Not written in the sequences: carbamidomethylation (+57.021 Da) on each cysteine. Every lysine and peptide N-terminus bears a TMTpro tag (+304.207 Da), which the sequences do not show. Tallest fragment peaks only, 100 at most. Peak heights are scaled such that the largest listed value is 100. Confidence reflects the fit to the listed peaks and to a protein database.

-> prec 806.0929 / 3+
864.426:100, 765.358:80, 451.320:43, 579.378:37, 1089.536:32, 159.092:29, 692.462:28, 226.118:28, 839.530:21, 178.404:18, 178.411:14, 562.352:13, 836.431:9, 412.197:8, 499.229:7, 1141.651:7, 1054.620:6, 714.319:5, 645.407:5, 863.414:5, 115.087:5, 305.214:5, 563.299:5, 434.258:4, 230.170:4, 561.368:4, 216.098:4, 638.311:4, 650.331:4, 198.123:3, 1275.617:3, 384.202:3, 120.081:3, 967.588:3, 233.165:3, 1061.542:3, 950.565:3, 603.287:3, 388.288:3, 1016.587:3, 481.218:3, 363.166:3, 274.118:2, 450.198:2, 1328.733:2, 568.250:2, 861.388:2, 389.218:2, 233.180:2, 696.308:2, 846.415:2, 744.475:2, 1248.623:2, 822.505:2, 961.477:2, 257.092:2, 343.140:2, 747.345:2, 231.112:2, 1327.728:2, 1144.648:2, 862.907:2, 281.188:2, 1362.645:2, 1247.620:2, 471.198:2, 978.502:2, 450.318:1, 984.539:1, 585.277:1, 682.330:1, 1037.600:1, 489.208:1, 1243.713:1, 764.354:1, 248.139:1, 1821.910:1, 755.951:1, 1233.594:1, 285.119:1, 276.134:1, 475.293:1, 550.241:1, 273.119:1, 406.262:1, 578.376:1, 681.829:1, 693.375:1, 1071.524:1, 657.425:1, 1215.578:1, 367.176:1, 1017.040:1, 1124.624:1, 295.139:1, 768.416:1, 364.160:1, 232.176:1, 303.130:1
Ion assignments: 451.320 y1, 579.378 y2, 692.462 y3, 839.530 y4, 967.588 y5, 1054.620 y6, 1141.651 y7, 1327.728 y8, 434.258 b1, 563.299 b2, 650.331 b3, 765.358 b4, 864.426 b5, 961.477 b6, 1089.536 b7, 1275.617 b8, 1362.645 b9, 561.368 y2-H2O, 562.352 y2-NH3, 822.505 y4-NH3, 950.565 y5-NH3, 1037.600 y6-NH3, 1124.624 y7-NH3, 768.416 y10-NH3^2, 747.345 b4-H2O, 846.415 b5-H2O, 1071.524 b7-H2O, 406.262 a1, 836.431 a5, 1061.542 a7, 1247.620 a8, 198.123 internal-PQ-CO, 216.098 internal-SQ, 226.118 internal-PQ, 248.139 internal-QF-CO, 274.118 internal-WS, 276.134 internal-QF, 285.119 internal-SSQ-H2O, 303.130 internal-SSQ, 363.166 internal-SQF, 389.218 internal-QFL, 412.197 internal-PQW, 450.198 internal-SSQF, 489.208 internal-QWSS, 499.229 internal-PQWS, 714.319 internal-PQWSSQ, 120.081 immonium F, 159.092 immonium W, 305.214 whole tag, 1248.623 a8+i, 1328.733 y8+i
Rank 1: EESDVPQWSSQFLQK, 0.99
Elemental formula: C96[13C]14H168N22[15N]4O34
Precursor mass error: +0.1 ppm
Explained intensity: 81%
From protein: Abasic site processing protein HMCES (HMCES, Q96FZ2)
Residues: 307-321
Observed mass: 2415.257 Da
Order not shown by the fragments: none

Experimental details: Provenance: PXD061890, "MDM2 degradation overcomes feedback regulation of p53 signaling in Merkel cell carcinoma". Sampled organism(s): Homo sapiens. For digestion, trypsin was used. Which instrument and fragmentation? Orbitrap Fusion Lumos and HCD.